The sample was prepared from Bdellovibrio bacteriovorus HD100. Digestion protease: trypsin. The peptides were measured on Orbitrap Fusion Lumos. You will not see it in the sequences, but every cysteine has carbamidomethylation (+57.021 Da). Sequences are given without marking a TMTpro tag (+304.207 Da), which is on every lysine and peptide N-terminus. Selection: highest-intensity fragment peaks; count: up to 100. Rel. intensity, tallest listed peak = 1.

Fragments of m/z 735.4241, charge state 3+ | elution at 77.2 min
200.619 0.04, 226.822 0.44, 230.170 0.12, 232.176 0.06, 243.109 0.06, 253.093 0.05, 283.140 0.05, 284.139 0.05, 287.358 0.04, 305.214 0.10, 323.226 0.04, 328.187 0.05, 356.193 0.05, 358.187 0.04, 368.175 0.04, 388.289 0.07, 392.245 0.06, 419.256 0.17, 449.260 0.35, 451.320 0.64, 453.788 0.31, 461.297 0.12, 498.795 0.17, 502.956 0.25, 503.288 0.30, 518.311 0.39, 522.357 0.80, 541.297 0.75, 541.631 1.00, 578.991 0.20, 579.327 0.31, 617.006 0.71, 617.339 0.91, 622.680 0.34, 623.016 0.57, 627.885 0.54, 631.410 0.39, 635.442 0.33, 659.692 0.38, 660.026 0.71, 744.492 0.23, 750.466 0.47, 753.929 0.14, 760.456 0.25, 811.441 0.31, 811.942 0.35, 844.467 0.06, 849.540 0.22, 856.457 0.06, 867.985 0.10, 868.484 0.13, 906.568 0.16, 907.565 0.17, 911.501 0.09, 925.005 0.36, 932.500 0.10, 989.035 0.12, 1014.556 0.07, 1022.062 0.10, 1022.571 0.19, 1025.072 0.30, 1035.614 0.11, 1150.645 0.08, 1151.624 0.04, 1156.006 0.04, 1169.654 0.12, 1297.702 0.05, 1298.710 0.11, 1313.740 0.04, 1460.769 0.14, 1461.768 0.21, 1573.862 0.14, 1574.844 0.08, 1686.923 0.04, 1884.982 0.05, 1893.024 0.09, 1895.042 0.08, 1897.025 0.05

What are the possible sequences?
NVLIYFDEPTTKR, probability 99%

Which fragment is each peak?
305.214: tag ion, 419.256: b1, 453.788: y5^2, 518.311: y6^2, 631.410: b3, 744.492: b4, 906.568: y5, 907.565: b5, 1035.614: y6, 1150.645: y7, 1151.624: b7-H2O, 1169.654: b7, 1297.702: y8, 1298.710: b8, 1460.769: y9, 1461.768: y9 13C, 1573.862: y10, 1686.923: y11

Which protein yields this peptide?
protein-glutamate O-methyltransferase (cheR, Q6MHS2), residues 236 to 248.

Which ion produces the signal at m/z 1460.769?
The ion y9 gives the peak at m/z 1460.769; it corresponds to the last 9 residues (YFDEPTTKR), charge 1+.

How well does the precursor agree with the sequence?
Compared with the calculated m/z (735.4239), the error amounts to +0.3 ppm.

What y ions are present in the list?
y5, y6, y7, y8, y9, y10 and y11.